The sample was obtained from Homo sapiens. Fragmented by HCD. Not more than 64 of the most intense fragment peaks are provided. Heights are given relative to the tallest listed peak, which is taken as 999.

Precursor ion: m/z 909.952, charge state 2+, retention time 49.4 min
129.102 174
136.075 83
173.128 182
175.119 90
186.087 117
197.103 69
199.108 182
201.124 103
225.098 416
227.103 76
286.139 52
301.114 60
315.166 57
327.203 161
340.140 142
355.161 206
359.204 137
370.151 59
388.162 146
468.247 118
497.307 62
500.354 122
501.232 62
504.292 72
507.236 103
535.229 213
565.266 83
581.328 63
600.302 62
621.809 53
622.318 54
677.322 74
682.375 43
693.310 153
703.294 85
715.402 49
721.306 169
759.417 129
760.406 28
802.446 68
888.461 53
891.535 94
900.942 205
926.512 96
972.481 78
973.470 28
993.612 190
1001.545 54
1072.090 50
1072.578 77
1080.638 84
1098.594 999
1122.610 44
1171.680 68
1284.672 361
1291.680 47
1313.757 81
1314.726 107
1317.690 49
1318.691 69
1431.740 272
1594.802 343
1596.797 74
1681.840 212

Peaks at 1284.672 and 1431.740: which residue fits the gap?
The peaks are 147.068 apart, matching phenylalanine (F) with residue mass 147.068.

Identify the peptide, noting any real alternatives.
HSYFWPLEWTIPSR (0.99)

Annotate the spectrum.
175.119	y(1)
359.204	y(3)
759.417	y(6)
888.461	y(7)
1001.545	y(8)
1098.594	y(9)
1284.672	y(10)
1431.740	y(11)
1594.802	y(12)
1681.840	y(13)
225.098	b(2)
388.162	b(3)
535.229	b(4)
721.306	b(5)
370.151	b(3)-H2O
703.294	b(5)-H2O
197.103	a(2)
507.236	a(4)
693.310	a(5)
900.942	prec-H2O^2
136.075	Imm-Y

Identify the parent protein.
Thioredoxin reductase 1, cytoplasmic (TXNRD1, Q16881), residues 553 to 566.

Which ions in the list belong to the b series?
b2, b3, b4 and b5.